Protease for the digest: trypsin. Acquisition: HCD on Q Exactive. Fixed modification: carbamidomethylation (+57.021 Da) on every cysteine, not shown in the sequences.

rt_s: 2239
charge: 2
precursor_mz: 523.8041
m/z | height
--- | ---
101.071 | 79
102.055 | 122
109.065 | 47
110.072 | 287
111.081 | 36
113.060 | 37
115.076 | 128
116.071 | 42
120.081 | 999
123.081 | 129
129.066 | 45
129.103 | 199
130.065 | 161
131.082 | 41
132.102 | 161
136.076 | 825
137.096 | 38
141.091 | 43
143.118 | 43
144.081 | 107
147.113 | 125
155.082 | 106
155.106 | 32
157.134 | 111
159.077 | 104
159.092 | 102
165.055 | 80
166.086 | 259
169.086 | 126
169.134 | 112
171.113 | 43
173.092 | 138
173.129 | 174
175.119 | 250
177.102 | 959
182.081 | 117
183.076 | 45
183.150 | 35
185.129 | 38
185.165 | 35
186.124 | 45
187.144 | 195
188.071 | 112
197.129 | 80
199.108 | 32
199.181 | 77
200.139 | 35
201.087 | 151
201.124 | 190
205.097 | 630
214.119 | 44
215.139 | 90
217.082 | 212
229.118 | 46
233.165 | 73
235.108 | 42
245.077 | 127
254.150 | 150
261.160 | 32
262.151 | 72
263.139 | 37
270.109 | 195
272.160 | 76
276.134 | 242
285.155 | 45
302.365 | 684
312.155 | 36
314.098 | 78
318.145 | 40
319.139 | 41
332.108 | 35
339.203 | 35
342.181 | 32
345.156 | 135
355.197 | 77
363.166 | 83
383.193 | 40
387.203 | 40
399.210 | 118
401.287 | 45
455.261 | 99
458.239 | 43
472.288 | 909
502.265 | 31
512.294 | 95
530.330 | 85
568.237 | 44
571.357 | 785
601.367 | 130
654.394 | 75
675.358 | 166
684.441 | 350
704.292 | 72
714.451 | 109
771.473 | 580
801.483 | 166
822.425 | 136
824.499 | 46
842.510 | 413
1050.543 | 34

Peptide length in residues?
The peptide has 10 residues.

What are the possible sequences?
#1 GFASIVPSLR (confidence 0.99)

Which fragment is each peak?
120.081: imm F; 131.082: internal AS-CO; 159.077: internal AS; 169.134: internal VP-CO; 173.129: internal SI-CO; 175.119: y1; 177.102: a2; 197.129: internal VP; 201.124: internal SI; 205.097: b2; 254.150: internal ASI-H2O; 272.160: internal ASI; 276.134: b3; 345.156: b4-H2O; 363.166: b4; 455.261: y4-NH3; 458.239: b5-H2O; 472.288: y4; 571.357: y5; 684.441: y6; 771.473: y7; 824.499: y8-H2O; 842.510: y8

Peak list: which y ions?
y1, y4, y5, y6, y7 and y8.

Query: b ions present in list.
b2, b3 and b4.